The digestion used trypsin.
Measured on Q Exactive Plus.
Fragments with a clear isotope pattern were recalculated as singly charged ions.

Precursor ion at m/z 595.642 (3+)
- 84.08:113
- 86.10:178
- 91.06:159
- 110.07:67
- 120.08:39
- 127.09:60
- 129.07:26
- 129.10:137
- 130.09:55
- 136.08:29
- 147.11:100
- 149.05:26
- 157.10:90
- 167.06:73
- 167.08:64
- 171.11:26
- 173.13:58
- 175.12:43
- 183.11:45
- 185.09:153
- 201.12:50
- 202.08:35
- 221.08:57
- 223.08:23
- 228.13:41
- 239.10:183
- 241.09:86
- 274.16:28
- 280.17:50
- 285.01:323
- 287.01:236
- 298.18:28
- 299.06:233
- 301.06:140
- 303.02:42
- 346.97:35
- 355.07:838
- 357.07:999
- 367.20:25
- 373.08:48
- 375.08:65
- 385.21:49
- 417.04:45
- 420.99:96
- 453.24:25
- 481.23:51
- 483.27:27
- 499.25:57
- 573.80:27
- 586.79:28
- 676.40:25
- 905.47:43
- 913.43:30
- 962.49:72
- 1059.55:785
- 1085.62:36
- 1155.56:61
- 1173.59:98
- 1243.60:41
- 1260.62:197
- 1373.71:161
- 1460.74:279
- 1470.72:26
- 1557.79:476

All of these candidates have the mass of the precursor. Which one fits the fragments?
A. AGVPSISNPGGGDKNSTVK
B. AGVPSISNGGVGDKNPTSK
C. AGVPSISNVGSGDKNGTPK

A: AGVPSISNPGGGDKNSTVK. Compare the matched b and y ions: 13 for A, 9 for B and 9 for C.

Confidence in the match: 0.99
Assigned peaks:
ion	m/z
immonium K-NH3	84.08
immonium L/I	86.10
b2	129.07
y1-H2O	129.10
y1-NH3	130.09
y1	147.11
b3	228.13
internal-PSI-H2O	280.17
internal-PSI	298.18
internal-PSIS	385.21
y9(2+)	453.24
internal-PSISN	499.25
y6	676.40
y9	905.47
y10	962.49
y11	1059.55
y12	1173.59
y13-NH3	1243.60
y13	1260.62
y14	1373.71
y15	1460.74
y16	1557.79